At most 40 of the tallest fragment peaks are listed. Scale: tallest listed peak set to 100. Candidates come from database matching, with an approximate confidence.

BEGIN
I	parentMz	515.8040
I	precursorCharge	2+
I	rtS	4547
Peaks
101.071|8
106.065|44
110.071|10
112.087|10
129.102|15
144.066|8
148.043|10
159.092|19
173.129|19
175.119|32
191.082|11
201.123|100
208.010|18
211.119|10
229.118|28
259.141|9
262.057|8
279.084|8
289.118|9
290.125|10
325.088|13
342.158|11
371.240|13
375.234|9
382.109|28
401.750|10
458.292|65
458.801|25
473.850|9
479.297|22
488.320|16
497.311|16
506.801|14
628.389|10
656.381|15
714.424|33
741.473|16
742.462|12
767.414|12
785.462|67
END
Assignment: DLASRLVTR
Probability: 99%
Mods: none; Molecular formula: C43H79N15O14; Calculated mass: 1029.5931 Da; Mass error: +0.3 ppm; From protein: Leucyl-cystinyl aminopeptidase (LNPEP, Q9UIQ6); Neutral mass: 1029.593 Da; Order not shown by the fragments: A3-R5, V7-T8
Assigned peaks: imm R-NH3 112.087, y1 175.119, a2 201.123, b2 229.118, y2-NH3 259.141, y3 375.234, y7²⁺ 401.750, y8²⁺ 458.292, y4 488.320, precursor-H2O²⁺ 506.801, b6 656.381, y6-NH3 714.424, y7-NH3 785.462

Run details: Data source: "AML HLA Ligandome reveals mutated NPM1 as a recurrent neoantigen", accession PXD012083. The sample is from Homo sapiens. Recorded for this sample: material: peripheral blood mononuclear cells; clinical group: acute myeloid leukemia; extract: HLA-bound peptides (immunoprecipitation). No protease was added before measurement. Fragmentation technique: HCD.